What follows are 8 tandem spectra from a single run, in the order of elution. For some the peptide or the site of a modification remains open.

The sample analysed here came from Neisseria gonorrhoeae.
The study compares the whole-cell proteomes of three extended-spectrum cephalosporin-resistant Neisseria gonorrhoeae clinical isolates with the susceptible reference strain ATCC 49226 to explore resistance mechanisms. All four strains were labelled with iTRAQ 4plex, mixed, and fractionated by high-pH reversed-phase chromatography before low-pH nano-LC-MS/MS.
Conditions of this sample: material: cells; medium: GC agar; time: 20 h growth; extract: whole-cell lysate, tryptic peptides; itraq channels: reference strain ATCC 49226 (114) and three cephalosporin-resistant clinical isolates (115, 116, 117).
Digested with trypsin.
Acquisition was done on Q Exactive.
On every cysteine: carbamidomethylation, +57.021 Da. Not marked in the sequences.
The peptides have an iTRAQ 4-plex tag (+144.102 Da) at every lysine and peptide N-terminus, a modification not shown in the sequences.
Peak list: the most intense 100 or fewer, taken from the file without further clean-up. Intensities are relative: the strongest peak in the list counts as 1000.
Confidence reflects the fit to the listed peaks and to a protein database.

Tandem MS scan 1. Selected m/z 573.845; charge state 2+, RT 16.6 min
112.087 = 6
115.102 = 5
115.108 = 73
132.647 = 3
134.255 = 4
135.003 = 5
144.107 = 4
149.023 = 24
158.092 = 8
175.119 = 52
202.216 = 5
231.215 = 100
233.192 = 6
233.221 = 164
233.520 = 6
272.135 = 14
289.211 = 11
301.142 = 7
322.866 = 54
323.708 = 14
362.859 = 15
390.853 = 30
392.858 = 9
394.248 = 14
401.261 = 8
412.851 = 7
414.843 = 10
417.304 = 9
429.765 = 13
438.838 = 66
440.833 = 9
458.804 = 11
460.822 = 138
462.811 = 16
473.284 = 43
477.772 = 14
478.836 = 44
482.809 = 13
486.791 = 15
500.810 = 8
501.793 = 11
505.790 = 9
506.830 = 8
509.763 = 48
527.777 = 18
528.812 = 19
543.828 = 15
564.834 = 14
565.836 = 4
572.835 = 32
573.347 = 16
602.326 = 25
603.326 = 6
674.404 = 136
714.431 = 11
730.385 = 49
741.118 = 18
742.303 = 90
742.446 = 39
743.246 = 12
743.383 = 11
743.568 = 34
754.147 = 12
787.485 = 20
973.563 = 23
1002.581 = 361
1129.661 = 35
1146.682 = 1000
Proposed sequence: KQELANR, 0.90
Formula: C43[13C]6H87N15[15N]2O14 | Share of listed intensity explained: 47% | Cleavages seen: 6 of 6 | Neutral mass: 1145.675 Da
Peak assignments: 112.087 = R-NH3 immonium | 115.102 = reporter | 115.108 = reporter | 158.092 = y1-NH3 | 175.119 = y1 | 272.135 = y2-NH3 | 394.248 = b4++ | 417.304 = b1 | 429.765 = b5++ | 473.284 = y4 | 486.791 = b6++ | 602.326 = y5 | 603.326 = y5 iso1 | 674.404 = b3 | 730.385 = y6 | 787.485 = b4 | 1146.682 = prec

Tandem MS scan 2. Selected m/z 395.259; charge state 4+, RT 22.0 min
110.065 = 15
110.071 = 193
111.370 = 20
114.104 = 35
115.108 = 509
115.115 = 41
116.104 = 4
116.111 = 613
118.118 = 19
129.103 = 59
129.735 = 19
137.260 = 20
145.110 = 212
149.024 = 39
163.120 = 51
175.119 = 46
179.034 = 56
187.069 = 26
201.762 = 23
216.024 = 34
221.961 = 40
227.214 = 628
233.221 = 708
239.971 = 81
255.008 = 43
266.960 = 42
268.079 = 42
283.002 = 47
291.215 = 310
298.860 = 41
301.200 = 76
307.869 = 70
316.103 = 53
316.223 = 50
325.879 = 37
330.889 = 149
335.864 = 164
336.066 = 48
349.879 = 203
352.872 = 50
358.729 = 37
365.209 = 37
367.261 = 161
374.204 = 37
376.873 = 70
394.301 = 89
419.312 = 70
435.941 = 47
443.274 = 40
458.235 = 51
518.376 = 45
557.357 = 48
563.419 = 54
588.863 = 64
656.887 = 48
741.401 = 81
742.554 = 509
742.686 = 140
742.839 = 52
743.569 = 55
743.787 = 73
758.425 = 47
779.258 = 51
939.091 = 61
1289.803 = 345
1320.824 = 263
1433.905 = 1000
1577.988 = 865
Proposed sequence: IKEGEAVKK, 0.90
Formula: C60[13C]12H128N16[15N]4O18 | Share of listed intensity explained: 24% | Cleavages seen: 5 of 8 | Neutral mass: 1577.007 Da
Peak assignments: 114.104 = reporter | 115.108 = reporter | 115.115 = reporter | 116.104 = reporter | 116.111 = reporter | 145.110 = tag ion | 291.215 = y1 | 358.729 = b4++ | 367.261 = y4++ | 563.419 = y2 | 1320.824 = y8

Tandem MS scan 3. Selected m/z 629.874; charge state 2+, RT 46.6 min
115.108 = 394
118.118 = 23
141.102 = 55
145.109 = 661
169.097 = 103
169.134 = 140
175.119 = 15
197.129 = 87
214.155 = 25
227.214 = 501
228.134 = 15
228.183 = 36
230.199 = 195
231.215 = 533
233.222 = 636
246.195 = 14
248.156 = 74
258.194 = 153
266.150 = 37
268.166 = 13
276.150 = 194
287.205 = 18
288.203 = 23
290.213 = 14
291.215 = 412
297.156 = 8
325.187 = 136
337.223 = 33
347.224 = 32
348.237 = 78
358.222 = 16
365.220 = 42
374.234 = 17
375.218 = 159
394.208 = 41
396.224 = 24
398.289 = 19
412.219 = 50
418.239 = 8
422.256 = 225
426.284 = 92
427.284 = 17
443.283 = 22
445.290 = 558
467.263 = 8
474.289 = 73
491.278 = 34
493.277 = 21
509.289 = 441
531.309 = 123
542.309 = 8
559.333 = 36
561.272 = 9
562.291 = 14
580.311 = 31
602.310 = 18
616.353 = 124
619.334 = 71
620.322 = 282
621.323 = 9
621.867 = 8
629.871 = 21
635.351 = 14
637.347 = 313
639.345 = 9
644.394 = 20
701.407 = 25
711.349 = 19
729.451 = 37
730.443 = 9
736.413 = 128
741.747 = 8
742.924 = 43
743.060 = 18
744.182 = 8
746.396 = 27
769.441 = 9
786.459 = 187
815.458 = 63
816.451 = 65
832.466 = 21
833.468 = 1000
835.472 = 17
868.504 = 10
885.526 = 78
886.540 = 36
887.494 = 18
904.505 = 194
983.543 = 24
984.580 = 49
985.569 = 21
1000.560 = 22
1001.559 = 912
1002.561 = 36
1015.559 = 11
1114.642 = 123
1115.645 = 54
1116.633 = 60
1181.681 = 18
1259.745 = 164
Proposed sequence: IPAPVQSMK, 0.99
Formula: C51[13C]6H99N13[15N]2O14S | Share of listed intensity explained: 58% | Cleavages seen: 8 of 8 | Neutral mass: 1257.733 Da
Peak assignments: 115.108 = reporter | 141.102 = PA-CO internal | 145.109 = tag ion | 169.097 = PA internal | 169.134 = PV-CO internal | 197.129 = PV internal | 228.134 = VQ internal | 230.199 = a1 | 258.194 = b1 | 266.150 = PAP internal | 268.166 = APV internal | 291.215 = y1 | 325.187 = PVQ internal | 365.220 = PAPV internal | 396.224 = APVQ internal | 398.289 = a3 | 412.219 = PVQS internal | 422.256 = y2 | 426.284 = b3 | 427.284 = b3 iso1 | 491.278 = y3-H2O | 493.277 = PAPVQ internal | 509.289 = y3 | 580.311 = PAPVQS internal | 619.334 = y4-H2O | 620.322 = y4-NH3 | 621.323 = y4-NH3 iso1 | 637.347 = y4 | 736.413 = y5 | 815.458 = y6-H2O | 833.468 = y6 | 904.505 = y7 | 983.543 = y8-H2O | 1001.559 = y8 | 1002.561 = y8 iso1

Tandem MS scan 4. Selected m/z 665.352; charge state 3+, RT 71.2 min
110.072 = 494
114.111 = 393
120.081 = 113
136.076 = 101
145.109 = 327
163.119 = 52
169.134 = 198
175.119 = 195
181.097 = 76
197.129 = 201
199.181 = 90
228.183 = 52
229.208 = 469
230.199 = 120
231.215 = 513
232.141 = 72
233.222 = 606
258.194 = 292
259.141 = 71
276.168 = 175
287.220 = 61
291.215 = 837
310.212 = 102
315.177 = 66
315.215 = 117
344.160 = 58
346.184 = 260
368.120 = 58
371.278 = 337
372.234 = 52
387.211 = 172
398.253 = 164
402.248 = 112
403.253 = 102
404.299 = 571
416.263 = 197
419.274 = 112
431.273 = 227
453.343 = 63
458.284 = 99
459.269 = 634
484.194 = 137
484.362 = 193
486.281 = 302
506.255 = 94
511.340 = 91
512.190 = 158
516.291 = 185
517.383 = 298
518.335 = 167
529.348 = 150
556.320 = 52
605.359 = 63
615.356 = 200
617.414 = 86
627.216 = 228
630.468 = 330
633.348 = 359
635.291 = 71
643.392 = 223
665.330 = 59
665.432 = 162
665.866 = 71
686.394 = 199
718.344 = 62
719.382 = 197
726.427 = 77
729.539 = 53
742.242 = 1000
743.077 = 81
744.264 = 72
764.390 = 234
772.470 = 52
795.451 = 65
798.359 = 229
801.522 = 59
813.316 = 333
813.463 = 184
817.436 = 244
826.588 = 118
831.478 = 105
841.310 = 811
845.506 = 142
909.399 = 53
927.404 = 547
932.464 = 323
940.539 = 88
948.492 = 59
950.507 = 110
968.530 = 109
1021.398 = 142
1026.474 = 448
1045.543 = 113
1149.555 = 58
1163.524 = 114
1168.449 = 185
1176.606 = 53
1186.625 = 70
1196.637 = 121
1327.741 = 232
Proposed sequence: AGNVFMVGNDPMVVQK, 0.90
Formula: C82[13C]6H144N22[15N]2O24S2 | Share of listed intensity explained: 17% | Cleavages seen: 8 of 15 | Neutral mass: 1993.034 Da
Peak assignments: 114.111 = reporter | 120.081 = F immonium | 145.109 = tag ion | 291.215 = y1 | 387.211 = b3 | 402.248 = y2-NH3 | 419.274 = y2 | 458.284 = a4 | 486.281 = b4 | 617.414 = y4 | 633.348 = b5 | 764.390 = b6 | 845.506 = y6 | 1149.555 = b10
Probably mixed in: GITINTSHVEYETETR/3 at m/z 665.33, with 175.119 = y1 | 276.168 = y2 | 315.215 = b2 | 416.263 = b3 | 506.255 = y4 | 529.348 = b4 | 643.392 = b5 | 927.404 = y7 | 968.530 = b8 | 1026.474 = y8 | 1196.637 = b10

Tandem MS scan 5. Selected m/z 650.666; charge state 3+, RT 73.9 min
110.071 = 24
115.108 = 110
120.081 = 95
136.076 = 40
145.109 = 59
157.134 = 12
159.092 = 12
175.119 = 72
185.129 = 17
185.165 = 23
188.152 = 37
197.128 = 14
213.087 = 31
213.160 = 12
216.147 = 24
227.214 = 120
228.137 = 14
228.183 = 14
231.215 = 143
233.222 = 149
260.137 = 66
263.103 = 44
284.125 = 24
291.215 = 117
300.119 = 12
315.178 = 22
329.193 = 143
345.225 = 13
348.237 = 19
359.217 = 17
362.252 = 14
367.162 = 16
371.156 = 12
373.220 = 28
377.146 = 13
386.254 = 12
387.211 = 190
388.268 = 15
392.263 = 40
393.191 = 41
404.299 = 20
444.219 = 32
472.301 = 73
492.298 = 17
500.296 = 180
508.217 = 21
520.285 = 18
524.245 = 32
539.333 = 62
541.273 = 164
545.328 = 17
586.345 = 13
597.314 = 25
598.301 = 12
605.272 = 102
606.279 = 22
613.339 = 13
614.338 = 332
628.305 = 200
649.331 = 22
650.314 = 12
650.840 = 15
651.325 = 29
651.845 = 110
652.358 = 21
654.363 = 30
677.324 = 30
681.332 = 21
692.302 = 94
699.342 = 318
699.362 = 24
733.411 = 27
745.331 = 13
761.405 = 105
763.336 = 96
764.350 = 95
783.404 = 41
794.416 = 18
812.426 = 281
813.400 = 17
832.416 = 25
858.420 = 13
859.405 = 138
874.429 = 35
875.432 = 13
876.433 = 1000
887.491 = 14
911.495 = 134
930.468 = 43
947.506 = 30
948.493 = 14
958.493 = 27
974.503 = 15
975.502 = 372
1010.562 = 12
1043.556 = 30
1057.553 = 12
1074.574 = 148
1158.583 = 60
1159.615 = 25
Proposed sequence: AGNLNFDVVIASPDAM[+15.9949]R, 0.99
Formula: C81[13C]3H136N23[15N]O27S | Share of listed intensity explained: 73% | Cleavages seen: 14 of 16 | Neutral mass: 1948.976 Da
Peak assignments: 115.108 = reporter | 120.081 = F immonium | 145.109 = tag ion | 157.134 = IA-CO internal | 175.119 = y1 | 185.129 = IA internal | 185.165 = VI-CO internal | 188.152 = a1 | 213.087 = PD internal | 213.160 = VI internal | 216.147 = b1 | 263.103 = FD internal | 284.125 = PDA internal | 300.119 = SPD internal | 329.193 = y3-CH4SO | 359.217 = a3 | 371.156 = ASPD internal | 377.146 = NFD internal | 387.211 = b3 | 393.191 = y3 | 444.219 = y4-CH4SO | 472.301 = a4 | 500.296 = b4 | 508.217 = y4 | 541.273 = y5-CH4SO | 586.345 = a5 | 597.314 = b5-NH3 | 605.272 = y5 | 606.279 = y5 iso1 | 614.338 = b5 | 628.305 = y6-CH4SO | 692.302 = y6 | 699.342 = y7-CH4SO | 733.411 = a6 | 745.331 = y7-H2O | 761.405 = b6 | 763.336 = y7 | 812.426 = y8-CH4SO | 858.420 = b7-H2O | 859.405 = b7-NH3 | 876.433 = b7 | 911.495 = y9-CH4SO | 947.506 = a8 | 975.502 = b8 | 1010.562 = y10-CH4SO | 1057.553 = b9-NH3 | 1074.574 = b9

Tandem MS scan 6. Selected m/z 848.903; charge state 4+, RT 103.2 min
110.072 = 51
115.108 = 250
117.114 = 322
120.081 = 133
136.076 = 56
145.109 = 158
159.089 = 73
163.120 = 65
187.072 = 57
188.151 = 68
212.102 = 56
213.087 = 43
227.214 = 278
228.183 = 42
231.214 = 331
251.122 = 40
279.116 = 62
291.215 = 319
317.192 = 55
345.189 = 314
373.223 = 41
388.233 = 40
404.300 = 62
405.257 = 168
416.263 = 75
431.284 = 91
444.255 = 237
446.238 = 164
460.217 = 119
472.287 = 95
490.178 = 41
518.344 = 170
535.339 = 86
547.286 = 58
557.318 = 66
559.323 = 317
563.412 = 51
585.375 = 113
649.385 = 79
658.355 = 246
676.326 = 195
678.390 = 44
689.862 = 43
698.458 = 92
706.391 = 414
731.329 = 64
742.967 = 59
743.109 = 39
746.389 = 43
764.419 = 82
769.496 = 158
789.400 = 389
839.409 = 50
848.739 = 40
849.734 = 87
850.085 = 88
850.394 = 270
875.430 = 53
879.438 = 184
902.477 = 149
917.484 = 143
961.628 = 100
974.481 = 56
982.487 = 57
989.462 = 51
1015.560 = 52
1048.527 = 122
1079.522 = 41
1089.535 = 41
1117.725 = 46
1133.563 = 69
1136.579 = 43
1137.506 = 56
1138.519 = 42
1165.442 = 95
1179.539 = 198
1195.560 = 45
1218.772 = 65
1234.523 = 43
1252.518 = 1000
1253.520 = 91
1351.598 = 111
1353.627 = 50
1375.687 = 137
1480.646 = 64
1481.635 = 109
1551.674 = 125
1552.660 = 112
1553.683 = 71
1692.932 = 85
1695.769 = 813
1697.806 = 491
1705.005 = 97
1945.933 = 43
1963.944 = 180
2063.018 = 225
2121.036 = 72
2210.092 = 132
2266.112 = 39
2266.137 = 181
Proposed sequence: ATELFPNMM[+15.9949]LQMSSIGEESGSLDDMLNK, 0.95
Formula: C137[13C]6H234N34[15N]2O50S4 | Share of listed intensity explained: 25% | Cleavages seen: 14 of 27 | Neutral mass: 3391.583 Da
Peak assignments: 115.108 = reporter | 117.114 = reporter | 120.081 = F immonium | 145.109 = tag ion | 188.151 = a1 | 291.215 = y1 | 317.192 = b2 | 388.233 = y2-NH3 | 405.257 = y2 | 446.238 = b3 | 490.178 = PNMM[+15.9949] internal | 518.344 = y3 | 559.323 = b4 | 649.385 = y4 | 706.391 = b5 | 764.419 = y5 | 879.438 = y6 | 917.484 = b7 | 1048.527 = b8 | 1136.579 = y9 | 1195.560 = b9

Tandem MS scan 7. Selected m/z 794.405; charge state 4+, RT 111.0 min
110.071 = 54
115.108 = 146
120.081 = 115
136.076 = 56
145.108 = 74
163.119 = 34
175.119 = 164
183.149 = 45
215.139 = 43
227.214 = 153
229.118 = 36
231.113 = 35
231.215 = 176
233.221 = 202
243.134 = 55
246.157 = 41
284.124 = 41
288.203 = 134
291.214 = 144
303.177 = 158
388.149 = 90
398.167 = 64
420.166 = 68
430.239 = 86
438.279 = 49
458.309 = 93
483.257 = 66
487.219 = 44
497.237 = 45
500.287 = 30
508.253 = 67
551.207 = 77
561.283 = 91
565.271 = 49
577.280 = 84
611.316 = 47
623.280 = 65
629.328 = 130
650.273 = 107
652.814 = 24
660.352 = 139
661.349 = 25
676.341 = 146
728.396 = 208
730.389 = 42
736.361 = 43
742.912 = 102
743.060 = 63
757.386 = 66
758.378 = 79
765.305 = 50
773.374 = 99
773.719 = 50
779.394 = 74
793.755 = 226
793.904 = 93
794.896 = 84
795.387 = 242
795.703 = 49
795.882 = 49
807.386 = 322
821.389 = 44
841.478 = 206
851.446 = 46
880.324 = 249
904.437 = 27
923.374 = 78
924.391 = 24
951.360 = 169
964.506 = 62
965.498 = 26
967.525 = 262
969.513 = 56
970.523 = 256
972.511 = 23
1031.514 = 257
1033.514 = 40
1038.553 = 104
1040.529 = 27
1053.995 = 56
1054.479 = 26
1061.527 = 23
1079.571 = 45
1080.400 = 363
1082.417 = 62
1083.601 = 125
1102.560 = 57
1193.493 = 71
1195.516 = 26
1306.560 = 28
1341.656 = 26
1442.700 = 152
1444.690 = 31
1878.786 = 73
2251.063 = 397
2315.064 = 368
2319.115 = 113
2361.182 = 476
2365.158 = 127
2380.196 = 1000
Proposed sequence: GVEMVM[+15.9949]PGENVTITVELIAPIAM[+15.9949]EEGLR, 0.60 / GVEM[+15.9949]VMPGENVTITVELIAPIAM[+15.9949]EEGLR, 0.30
The doubt is over which residue is modified.
Neutral mass: 3173.591 Da
Peak assignments (best match): 115.108 = reporter | 145.108 = tag ion | 175.119 = y1 | 288.203 = y2 | 430.239 = b3 | 561.283 = b4 | 660.352 = b5 | 661.349 = b5 iso1 | 757.386 = y7-CH4SO | 779.394 = a6 | 807.386 = b6 | 821.389 = y7 | 904.437 = b7 | 967.525 = y9-CH4SO | 1031.514 = y9 | 1038.553 = y10-CH4SO | 1102.560 = y10

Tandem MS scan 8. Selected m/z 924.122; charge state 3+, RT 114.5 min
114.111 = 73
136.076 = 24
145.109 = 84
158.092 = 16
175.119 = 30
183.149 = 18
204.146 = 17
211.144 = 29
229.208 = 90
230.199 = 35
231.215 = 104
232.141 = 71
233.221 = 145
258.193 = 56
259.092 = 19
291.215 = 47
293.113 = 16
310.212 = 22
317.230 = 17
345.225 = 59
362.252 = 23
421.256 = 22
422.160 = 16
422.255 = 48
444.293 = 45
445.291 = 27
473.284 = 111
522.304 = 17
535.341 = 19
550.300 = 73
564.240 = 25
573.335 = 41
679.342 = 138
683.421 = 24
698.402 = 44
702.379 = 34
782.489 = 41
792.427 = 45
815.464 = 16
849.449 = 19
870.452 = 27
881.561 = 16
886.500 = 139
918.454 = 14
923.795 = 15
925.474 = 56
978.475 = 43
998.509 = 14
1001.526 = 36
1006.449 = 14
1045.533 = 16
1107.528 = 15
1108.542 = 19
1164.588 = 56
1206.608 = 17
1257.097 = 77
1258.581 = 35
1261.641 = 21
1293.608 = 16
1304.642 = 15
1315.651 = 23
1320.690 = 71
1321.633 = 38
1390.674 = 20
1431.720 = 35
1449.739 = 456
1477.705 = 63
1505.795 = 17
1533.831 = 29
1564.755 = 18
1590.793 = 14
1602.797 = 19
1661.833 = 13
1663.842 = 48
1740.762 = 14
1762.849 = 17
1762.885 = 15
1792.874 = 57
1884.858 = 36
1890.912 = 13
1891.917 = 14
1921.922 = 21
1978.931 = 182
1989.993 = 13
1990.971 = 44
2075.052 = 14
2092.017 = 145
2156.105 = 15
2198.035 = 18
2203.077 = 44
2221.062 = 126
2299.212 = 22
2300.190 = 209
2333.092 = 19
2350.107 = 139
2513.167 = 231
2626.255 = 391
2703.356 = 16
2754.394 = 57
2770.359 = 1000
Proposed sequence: LYEEIGEEVDERYDAIEEVLGR, 0.99
Formula: C118[13C]3H188N29[15N]O44 | Share of listed intensity explained: 64% | Cleavages seen: 21 of 21 | Neutral mass: 2769.344 Da
Peak assignments: 114.111 = reporter | 136.076 = Y immonium | 145.109 = tag ion | 158.092 = y1-NH3 | 175.119 = y1 | 230.199 = a1 | 232.141 = y2 | 258.193 = b1 | 259.092 = EE internal | 293.113 = YE internal | 345.225 = y3 | 421.256 = b2 | 444.293 = y4 | 522.304 = a3 | 550.300 = b3 | 564.240 = DERY internal | 573.335 = y5 | 679.342 = b4 | 702.379 = y6 | 792.427 = b5 | 815.464 = y7 | 849.449 = b6 | 886.500 = y8 | 1001.526 = y9 | 1107.528 = b8 | 1164.588 = y10 | 1206.608 = b9 | 1257.097 = y21++ | 1320.690 = y11 | 1321.633 = b10 | 1431.720 = y12-H2O | 1449.739 = y12 | 1564.755 = y13 | 1663.842 = y14 | 1792.874 = y15 | 1884.858 = b14 | 1921.922 = y16 | 1978.931 = y17 | 2092.017 = y18 | 2198.035 = b17 | 2221.062 = y19 | 2333.092 = y20-NH3 | 2350.107 = y20 | 2513.167 = y21 | 2770.359 = prec